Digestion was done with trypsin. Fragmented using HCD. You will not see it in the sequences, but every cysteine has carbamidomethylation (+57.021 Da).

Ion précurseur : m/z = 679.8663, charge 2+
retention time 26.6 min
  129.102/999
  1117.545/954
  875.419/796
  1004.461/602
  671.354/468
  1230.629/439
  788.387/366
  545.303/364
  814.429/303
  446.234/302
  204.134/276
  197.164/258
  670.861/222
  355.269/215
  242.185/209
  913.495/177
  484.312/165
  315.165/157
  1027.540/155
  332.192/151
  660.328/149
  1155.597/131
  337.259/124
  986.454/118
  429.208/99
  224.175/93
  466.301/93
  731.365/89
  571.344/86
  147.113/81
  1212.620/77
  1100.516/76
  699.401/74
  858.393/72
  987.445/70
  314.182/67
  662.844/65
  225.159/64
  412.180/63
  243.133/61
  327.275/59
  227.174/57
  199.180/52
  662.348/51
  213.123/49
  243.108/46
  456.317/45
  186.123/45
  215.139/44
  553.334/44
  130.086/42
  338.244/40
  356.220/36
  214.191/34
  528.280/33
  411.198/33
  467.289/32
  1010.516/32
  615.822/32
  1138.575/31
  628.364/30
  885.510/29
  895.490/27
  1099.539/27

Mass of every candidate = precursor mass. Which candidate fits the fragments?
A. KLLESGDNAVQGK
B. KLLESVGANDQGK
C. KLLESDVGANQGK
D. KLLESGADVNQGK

D. Looking at matched b and y ions, we get 18 for A, 16 for B, 18 for C and 24 for D.

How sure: 99%
Peak labels:
147.11  y1
204.13  y2
332.19  y3
446.23  y4
545.30  y5
660.33  y6
731.37  y7
788.39  y8
875.42  y9
1004.46  y10
1117.55  y11
1230.63  y12
615.82  y12^2
242.19  b2
355.27  b3
484.31  b4
571.34  b5
628.36  b6
699.40  b7
814.43  b8
913.50  b9
1027.54  b10
1155.60  b11
1212.62  b12
129.10  y1-18
130.09  y1-17
186.12  y2-18
314.18  y3-18
315.17  y3-17
429.21  y4-17
528.28  y5-17
858.39  y9-17
986.45  y10-18
1099.54  y11-18
1100.52  y11-17
224.18  b2-18
225.16  b2-17
337.26  b3-18
338.24  b3-17
466.30  b4-18
467.29  b4-17
553.33  b5-18
895.49  b9-18
1010.52  b10-17
1138.58  b11-17
214.19  a2
327.28  a3
456.32  a4
670.86  precursor-18^2
671.35  precursor-17^2
199.18  LL-28 internal
215.14  LE-28 internal
227.17  LL internal
243.11  NQ internal
243.13  LE internal